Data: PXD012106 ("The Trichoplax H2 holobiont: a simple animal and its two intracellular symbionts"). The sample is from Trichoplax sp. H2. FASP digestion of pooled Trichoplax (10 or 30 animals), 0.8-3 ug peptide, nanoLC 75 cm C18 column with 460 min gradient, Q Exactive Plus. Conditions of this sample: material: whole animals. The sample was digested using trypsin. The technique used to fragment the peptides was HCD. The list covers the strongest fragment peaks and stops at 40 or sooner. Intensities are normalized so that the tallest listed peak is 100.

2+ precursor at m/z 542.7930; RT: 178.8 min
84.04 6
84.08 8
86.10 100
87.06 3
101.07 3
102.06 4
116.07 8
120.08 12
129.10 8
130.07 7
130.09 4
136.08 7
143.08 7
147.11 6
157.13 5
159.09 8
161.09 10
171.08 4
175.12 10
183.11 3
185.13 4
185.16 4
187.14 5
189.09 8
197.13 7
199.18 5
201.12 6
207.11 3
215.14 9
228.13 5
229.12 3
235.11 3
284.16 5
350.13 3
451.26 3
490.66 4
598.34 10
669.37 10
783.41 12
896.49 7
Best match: STLNAFLYR
Estimated confidence: 99%
Modified residues: none | Formula: C50H77N13O14 | Calculated monoisotopic mass: 1083.5713 Da | Precursor mass error: +0.1 ppm | Matched intensity: 67% | Cleavages seen: 6 of 8 | Protein match: AAA+ ATPase domain-containing protein (TRIADDRAFT_26755, B3RZM6) | Protein positions: 428-436 | Neutral mass: 1083.571 Da
Peak identities:
* 86.10 = immonium L/I
* 120.08 = immonium F
* 783.41 = y6+
* 175.12 = y1+
* 598.34 = y4+
* 161.09 = a2+
* 669.37 = y5+
* 215.14 = int. TL
* 189.09 = b2+
* 197.13 = int. TL-H2O
* 136.08 = immonium Y
* 896.49 = y7+
* 228.13 = int. LN
* 284.16 = b3-H2O+
* 187.14 = int. TL-CO
* 171.08 = b2-H2O+
* 87.06 = immonium N
* 451.26 = y3+